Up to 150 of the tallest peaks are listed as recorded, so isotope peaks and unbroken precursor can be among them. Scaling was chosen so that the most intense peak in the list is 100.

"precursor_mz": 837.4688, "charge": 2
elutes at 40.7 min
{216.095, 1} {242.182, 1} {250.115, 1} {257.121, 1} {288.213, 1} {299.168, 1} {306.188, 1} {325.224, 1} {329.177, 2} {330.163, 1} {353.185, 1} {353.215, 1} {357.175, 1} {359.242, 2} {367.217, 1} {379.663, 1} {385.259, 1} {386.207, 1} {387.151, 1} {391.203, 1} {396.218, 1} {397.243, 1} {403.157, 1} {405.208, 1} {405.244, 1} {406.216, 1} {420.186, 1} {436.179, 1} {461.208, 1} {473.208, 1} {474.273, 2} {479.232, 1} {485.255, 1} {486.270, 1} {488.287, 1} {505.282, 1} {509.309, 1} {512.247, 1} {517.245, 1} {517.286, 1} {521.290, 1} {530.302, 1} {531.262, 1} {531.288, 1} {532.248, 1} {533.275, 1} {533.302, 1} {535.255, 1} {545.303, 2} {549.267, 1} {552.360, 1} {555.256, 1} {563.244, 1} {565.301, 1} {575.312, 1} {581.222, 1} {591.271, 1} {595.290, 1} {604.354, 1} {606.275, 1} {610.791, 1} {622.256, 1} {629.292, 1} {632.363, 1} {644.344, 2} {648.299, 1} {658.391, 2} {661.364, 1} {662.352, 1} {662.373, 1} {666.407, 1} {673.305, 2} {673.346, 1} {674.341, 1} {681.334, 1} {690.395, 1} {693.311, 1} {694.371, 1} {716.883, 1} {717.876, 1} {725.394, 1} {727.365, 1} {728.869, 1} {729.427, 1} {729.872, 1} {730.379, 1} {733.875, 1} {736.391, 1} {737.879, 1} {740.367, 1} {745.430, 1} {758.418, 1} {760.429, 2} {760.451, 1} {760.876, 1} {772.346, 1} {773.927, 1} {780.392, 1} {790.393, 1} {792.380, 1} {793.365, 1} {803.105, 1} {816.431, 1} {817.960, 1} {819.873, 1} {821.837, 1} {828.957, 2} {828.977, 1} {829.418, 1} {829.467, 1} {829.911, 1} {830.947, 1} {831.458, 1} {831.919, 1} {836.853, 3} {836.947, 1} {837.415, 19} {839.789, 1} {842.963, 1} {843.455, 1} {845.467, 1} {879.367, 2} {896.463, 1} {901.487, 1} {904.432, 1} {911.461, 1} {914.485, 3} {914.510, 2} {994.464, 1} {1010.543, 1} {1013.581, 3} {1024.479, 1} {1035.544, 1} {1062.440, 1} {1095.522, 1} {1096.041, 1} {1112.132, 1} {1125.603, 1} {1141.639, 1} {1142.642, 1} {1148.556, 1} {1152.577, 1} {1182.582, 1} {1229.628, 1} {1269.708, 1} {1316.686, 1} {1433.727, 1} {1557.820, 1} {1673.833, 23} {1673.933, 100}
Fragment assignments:
- 242.182: b2
- 359.242: y3
- 405.244: b3
- 474.273: y4
- 533.302: b4
- 545.303: y5
- 644.344: b5-NH3
- 658.391: y6
- 661.364: b5
- 716.883: y13(2+)
- 729.427: y7
- 760.429: b6
- 828.957: precursor-NH3(2+)
- 831.458: b7
- 843.455: y8
- 914.510: y9
- 1013.581: y10
- 1141.639: y11
- 1142.642: y11+i
- 1269.708: y12
- 1673.933: precursor
Best match: KLYQQVANAIADAIR
Confidence in the match: probable
Runners-up: none in contention
Mods: none
Theoretical neutral mass: 1672.9261 Da
Bond coverage: 11 of 14
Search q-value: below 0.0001
Protein: GntR-family transcriptional regulator (CCNA_01037, A0A0H3C702)
Position in protein: 10-24
Precursor neutral mass: 1672.923 Da

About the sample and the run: Sample source (organism): Caulobacter vibrioides NA1000. Enzyme: trypsin. Note that the instrument was timsTOF Pro.